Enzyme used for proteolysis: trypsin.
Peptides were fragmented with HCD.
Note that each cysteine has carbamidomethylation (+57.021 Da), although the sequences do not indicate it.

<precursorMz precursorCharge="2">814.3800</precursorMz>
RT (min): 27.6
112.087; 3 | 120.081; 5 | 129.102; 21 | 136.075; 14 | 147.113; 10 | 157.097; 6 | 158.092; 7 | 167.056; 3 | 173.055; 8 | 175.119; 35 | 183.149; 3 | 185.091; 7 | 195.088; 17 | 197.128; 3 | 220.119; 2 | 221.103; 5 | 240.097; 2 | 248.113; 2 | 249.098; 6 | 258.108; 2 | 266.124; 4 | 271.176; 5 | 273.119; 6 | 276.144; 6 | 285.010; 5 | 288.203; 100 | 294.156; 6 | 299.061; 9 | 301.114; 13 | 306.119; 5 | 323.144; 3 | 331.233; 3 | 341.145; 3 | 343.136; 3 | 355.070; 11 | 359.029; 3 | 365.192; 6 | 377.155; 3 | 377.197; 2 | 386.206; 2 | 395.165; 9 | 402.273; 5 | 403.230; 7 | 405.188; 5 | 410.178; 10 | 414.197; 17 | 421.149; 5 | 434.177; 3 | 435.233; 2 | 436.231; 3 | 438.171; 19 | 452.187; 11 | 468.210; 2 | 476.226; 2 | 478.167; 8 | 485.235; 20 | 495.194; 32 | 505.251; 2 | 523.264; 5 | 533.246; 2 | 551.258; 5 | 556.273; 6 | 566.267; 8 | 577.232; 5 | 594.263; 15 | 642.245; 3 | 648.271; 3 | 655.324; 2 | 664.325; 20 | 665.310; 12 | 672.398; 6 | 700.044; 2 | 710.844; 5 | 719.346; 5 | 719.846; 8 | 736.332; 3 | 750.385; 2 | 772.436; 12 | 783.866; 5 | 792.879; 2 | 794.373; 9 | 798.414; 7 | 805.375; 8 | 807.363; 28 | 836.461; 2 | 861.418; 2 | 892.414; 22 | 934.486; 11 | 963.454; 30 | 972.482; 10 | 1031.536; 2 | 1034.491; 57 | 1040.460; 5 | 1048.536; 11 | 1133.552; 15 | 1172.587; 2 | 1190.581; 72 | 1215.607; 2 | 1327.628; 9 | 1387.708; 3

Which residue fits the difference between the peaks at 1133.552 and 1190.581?
A difference of 57.029 is observed; it matches glycine (G), residue mass 57.021.

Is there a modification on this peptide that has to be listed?
Yes, the peptide has carbamylation on the N-terminus.

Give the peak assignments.
112.087 imm R-NH3, 129.102 int(GV-CO), 157.097 int(GV), 158.092 y1-NH3, 173.055 b1, 175.119 y1, 195.088 int(HG), 266.124 int(QH), 271.176 y2-NH3, 273.119 a2, 288.203 y2, 294.156 int(HGV), 301.114 b2, 323.144 int(QHG), 365.192 int(HGVA), 386.206 y3-NH3, 403.230 y3, 410.178 a3, 421.149 b3-NH3, 438.171 b3, 478.167 b4-NH3, 495.194 b4, 566.267 a5, 577.232 b5-NH3, 594.263 b5, 648.271 b6-NH3, 655.324 y12-H2O^2, 664.325 y12^2, 719.346 y13-H2O^2, 719.846 y13-NH3^2, 736.332 b7, 892.414 y7, 963.454 y8, 1034.491 y9, 1133.552 y10, 1190.581 y11, 1327.628 y12

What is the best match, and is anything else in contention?
(+43.01)-EQHGVAASCLEDLR, probability 99%

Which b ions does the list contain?
b1, b2, b3, b4, b5 and b7.

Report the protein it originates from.
DNA fragmentation factor subunit alpha (DFFA, O00273), residues 30 to 43.

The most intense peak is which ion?
The peak at m/z 288.203 is assigned to y2, which represents the last 2 residues (LR), charge 1+.